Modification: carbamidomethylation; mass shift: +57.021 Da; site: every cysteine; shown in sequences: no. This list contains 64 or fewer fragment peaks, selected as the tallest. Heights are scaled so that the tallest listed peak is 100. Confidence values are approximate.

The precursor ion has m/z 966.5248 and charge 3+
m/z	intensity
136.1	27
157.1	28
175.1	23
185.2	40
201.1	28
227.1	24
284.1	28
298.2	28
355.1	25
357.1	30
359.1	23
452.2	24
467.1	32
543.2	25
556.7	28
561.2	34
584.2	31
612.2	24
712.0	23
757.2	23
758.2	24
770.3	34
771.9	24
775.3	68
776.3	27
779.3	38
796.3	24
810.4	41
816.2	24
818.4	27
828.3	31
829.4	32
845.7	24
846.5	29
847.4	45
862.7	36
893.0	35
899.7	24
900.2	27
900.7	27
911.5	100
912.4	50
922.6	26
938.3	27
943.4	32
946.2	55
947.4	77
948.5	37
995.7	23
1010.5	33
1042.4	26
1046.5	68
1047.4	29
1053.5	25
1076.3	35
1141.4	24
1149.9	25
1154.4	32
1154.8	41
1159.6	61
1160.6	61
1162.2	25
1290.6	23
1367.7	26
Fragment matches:
y1-H2O	157.1
y1	175.1
b3	284.1
y5-H2O	543.2
y5	561.2
y7	775.3
y7 iso1	776.3
y8-NH3	829.4
y8	846.5
y17^2	943.4
y9	947.4
y9 iso1	948.5
y10	1046.5
y10 iso1	1047.4
y11	1159.6
Suggested sequence: GLLTSTLAQQQEQNLLIVTATLEEAGR
Match confidence: fairly confident
Calculated monoisotopic mass: 2896.5506 Da | Explained intensity: 28% | Cleavages seen: 9 of 26 | Organism: Trichodesmium erythraeum | Measured neutral mass: 2896.553 Da

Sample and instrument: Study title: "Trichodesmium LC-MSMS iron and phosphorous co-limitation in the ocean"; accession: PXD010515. The biological source of the sample is Trichodesmium erythraeum IMS101. Recorded for this sample: strain: IMS101. The digesting enzyme was trypsin. The mass spectrometer used for acquisition was Orbitrap Fusion. MS2 resolution: low (0.5 m/z tolerance).